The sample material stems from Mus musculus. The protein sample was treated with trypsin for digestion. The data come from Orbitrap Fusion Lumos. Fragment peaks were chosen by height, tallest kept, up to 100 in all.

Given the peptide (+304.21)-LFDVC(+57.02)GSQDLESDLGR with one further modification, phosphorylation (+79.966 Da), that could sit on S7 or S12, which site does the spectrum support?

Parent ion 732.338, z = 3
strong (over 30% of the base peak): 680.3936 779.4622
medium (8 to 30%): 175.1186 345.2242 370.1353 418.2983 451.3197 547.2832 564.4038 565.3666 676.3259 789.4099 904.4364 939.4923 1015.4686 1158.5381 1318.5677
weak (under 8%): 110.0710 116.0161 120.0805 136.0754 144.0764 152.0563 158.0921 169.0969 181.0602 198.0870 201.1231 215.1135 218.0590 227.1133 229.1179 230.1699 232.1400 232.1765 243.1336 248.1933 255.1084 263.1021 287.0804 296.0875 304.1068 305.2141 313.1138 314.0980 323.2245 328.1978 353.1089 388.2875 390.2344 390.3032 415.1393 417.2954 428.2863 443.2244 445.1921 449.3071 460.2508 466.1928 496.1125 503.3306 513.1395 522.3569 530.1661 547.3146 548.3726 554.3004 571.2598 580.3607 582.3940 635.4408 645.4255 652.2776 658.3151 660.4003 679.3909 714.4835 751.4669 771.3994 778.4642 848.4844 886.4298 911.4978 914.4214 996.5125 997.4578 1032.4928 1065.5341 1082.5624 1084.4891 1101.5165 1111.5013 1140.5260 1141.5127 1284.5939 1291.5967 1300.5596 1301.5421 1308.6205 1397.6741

Modified at S7: (+304.21)-LFDVC(+57.02)GS(+79.97)QDLESDLGR. The fragment evidence, y5 at 547.2832, y6 at 676.3259 and y7 at 789.4099, agrees with S7 but not with S12.

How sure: almost certain
Peak assignments: imm. F = 120.08, y1-17 = 158.09, y1 = 175.12, int DL-28 = 201.12, y2-17 = 215.11, int C(+57.02)G = 218.06, int DL = 229.12, y2 = 232.14, int LE = 243.13, int FD = 263.10, whole tag = 305.21, y3-17 = 328.20, y3 = 345.22, a1 = 390.30, b1 = 418.30, y4-17 = 443.22, int DLES = 445.19, y4 = 460.25, y5 = 547.28, b2 = 565.37, y6-18 = 658.32, y6 = 676.33, b3 = 680.39, a4 = 751.47, y7-18 = 771.40, b4 = 779.46, y7 = 789.41, y8-18 = 886.43, y8 = 904.44, a5 = 911.50, b5 = 939.49, b6 = 996.51, y9-17 = 1015.47, y9 = 1032.49, b7-98 = 1065.53, y10-98 = 1101.52, y11-98 = 1158.54, b9-98 = 1308.62, y12-98 = 1318.57